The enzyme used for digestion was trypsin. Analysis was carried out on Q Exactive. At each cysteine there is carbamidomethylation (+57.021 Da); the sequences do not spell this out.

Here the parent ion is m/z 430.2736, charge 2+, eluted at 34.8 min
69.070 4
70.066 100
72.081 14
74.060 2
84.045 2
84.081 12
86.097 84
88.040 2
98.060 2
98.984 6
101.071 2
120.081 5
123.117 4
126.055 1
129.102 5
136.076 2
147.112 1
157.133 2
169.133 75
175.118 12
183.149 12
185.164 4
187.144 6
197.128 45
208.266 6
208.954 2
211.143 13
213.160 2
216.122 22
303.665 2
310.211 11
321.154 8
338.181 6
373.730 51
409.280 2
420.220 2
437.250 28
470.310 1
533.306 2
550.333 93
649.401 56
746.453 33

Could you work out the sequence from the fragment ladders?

Since the precursor at m/z 430.2736 has charge 2+, its neutral mass is 858.533 Da.

y ions: C-terminus first, starting mass water plus a proton (19.018):
y1 175.118: +156.100 = R
y2 338.181: +163.063 = Y
y3 437.250: +99.069 = V
y4 550.333: +113.083 = L/I
y5 649.401: +99.068 = V
y6 746.453: +97.052 = P
End of the y ladder to MH+: 113.09 = L/I

b series | from N-terminus | start H+ (1.007):
b2 211.143: +210.136 = tentatively L/I + P, order unknown
b3 310.211: +99.068 = V

The matched peptide is IPVIVYR, calculated mass 858.533 Da. Telling L from I takes more than these masses.

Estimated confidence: 99%
Fragment ions:
| m/z | ion |
|---|---|
| 70.066 | immonium P |
| 72.081 | immonium V |
| 86.097 | immonium L/I |
| 136.076 | immonium Y |
| 169.133 | int PV-28 |
| 175.118 | y1 |
| 183.149 | a2 |
| 185.164 | int VI-28 |
| 197.128 | int PV |
| 211.143 | b2 |
| 213.160 | int VI |
| 310.211 | b3 |
| 321.154 | y2-17 |
| 338.181 | y2 |
| 373.730 | y6^2 |
| 409.280 | int PVIV |
| 420.220 | y3-17 |
| 437.250 | y3 |
| 533.306 | y4-17 |
| 550.333 | y4 |
| 649.401 | y5 |
| 746.453 | y6 |